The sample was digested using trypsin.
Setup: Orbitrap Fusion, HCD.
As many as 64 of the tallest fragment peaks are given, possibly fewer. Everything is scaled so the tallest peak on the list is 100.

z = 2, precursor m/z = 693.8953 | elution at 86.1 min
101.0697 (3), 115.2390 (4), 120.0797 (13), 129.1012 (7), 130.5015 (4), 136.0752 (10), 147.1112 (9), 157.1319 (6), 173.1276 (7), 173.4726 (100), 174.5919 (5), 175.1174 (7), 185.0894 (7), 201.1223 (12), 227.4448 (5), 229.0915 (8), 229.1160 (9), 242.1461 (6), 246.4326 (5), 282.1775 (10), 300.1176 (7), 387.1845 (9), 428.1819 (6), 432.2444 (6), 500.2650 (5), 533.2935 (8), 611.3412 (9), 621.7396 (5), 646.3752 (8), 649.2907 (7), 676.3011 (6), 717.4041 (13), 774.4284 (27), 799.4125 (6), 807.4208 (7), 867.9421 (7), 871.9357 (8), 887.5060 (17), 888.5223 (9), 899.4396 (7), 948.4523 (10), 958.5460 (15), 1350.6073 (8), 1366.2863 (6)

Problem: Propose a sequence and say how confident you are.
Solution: LSVEALGALTGDLK
Match probability: 0.99

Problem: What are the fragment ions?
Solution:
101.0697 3 unknown
115.2390 4 unknown
120.0797 13 unknown
129.1012 7 y1-H2O
130.5015 4 unknown
136.0752 10 unknown
147.1112 9 y1
157.1319 6 unknown
173.1276 7 a2
173.4726 100 unknown
174.5919 5 unknown
175.1174 7 unknown
185.0894 7 unknown
201.1223 12 b2
227.4448 5 unknown
229.0915 8 unknown
229.1160 9 unknown
242.1461 6 internal-ALG
246.4326 5 unknown
282.1775 10 b3-H2O
300.1176 7 unknown
387.1845 9 internal-SVEA
428.1819 6 unknown
432.2444 6 y4
500.2650 5 b5
533.2935 8 y5
611.3412 9 unknown
621.7396 5 unknown
646.3752 8 y6
649.2907 7 unknown
676.3011 6 unknown
717.4041 13 y7
774.4284 27 y8
799.4125 6 unknown
807.4208 7 unknown
867.9421 7 unknown
871.9357 8 unknown
887.5060 17 y9
888.5223 9 unknown
899.4396 7 unknown
948.4523 10 unknown
958.5460 15 y10
1350.6073 8 unknown
1366.2863 6 unknown

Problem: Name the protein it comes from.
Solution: creatine kinase (ROHU_021938, A0A498MSZ6), residues 205 to 218.

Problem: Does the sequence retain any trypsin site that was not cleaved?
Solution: No, none.

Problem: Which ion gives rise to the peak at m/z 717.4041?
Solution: The peak at m/z 717.4041 belongs to y7, i.e. the last 7 residues (ALTGDLK), charge 1+.

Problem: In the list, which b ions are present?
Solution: b2 and b5.